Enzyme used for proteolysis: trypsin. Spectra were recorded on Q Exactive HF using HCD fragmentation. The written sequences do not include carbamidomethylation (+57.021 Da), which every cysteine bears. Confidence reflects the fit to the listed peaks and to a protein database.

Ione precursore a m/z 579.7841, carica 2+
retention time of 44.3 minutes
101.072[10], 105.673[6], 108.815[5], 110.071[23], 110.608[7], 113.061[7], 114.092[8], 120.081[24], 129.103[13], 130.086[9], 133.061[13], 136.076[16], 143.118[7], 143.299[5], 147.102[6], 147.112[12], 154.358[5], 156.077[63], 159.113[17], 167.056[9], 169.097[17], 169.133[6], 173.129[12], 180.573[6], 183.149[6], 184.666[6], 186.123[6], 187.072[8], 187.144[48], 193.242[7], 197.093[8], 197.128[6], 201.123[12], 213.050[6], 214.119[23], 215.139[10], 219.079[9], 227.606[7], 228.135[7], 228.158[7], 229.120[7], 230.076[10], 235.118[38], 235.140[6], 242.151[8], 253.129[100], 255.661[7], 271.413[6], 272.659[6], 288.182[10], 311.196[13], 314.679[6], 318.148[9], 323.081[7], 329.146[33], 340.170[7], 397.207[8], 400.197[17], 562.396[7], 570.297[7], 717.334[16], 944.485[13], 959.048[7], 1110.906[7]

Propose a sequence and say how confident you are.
{"VNDLSMVFPH": "99%"}

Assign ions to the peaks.
253.13: y2, 156.08: y1, 235.12: y2-H2O, 329.15: b3, 120.08: immonium F, 110.07: immonium H, 214.12: b2, 400.20: y3, 717.33: y6, 318.15: internal SMV, 197.09: b2-NH3, 186.12: a2

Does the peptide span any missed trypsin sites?
Missed sites: 0.